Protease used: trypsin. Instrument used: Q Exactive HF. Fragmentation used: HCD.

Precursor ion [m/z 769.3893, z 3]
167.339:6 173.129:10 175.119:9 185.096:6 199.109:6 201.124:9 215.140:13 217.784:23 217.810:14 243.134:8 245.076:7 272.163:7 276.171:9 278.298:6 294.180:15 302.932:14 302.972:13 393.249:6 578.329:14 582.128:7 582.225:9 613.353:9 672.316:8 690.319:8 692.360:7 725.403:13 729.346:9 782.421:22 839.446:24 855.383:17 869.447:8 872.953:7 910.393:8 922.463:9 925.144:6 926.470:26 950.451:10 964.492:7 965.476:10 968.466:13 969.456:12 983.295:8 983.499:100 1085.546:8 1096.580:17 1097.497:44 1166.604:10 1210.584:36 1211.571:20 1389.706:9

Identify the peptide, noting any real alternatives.
1. FGMDFKEIELIGSGGFGQVFK: 99%

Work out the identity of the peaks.
294.180 y2 +FK | 393.249 y3 +V | 578.329 y5 +GQ | 725.403 y6 +F | 782.421 y7 +G | 839.446 y8 +G | 926.470 y9 +S | 983.499 y10 +G | 1096.580 y11 +I | 855.383 b7 | 968.466 b8 +I | 1097.497 b9 +E | 1210.584 b10 +L | 276.171 y2-H2O | 965.476 y10-H2O | 950.451 b8-H2O | 215.140 internal EI-CO | 243.134 internal EI

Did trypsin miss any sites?
Count: 1. Location: after K6.

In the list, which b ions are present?
b7, b8, b9 and b10.